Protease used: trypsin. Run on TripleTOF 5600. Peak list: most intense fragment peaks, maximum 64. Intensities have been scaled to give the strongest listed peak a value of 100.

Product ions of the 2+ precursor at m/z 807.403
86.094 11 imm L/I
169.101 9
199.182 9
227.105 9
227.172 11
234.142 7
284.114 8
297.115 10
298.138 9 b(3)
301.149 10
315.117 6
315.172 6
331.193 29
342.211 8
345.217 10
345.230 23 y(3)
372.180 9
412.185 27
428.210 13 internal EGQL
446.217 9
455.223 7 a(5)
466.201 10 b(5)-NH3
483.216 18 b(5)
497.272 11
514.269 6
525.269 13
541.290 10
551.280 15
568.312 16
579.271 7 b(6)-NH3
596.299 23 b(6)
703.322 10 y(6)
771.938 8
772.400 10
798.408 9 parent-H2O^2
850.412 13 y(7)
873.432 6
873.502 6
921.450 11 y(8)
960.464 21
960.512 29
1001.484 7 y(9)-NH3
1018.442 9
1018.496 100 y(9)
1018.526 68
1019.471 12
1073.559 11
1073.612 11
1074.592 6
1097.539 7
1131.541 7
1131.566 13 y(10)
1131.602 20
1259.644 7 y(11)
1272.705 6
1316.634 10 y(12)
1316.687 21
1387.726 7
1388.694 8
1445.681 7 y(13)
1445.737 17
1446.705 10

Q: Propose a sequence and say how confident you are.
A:
* APEGQLPAFNEDGLR: very strong, 99%